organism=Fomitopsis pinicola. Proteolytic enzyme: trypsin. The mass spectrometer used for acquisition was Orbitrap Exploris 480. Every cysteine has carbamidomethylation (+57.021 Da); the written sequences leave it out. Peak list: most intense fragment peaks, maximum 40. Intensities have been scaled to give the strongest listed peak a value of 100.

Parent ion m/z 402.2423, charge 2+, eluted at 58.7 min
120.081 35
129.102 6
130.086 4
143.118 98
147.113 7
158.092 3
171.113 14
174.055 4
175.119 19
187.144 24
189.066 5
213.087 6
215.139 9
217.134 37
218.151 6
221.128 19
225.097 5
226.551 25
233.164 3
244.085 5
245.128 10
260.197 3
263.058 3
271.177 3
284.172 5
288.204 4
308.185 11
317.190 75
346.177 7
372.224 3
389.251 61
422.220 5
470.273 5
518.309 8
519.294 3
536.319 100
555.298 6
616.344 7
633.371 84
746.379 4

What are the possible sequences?
GLPFTIR
Chance of being right: 99%

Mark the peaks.
175.12 -> y1+; 288.20 -> y2+; 389.25 -> y3+; 536.32 -> y4+; 633.37 -> y5+; 317.19 -> y5++; 171.11 -> b2+; 158.09 -> y1-NH3+; 271.18 -> y2-NH3+; 372.22 -> y3-NH3+; 518.31 -> y4-H2O+; 519.29 -> y4-NH3+; 616.34 -> y5-NH3+; 308.19 -> y5-H2O++; 143.12 -> a2+; 187.14 -> int(TI-CO); 215.14 -> int(TI); 217.13 -> int(PF-CO); 245.13 -> int(PF); 346.18 -> int(PFT); 120.08 -> imm. F

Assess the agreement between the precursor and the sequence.
The calculated m/z equals 402.2423; accordingly, the error equals -0.1 ppm.

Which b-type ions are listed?
b2.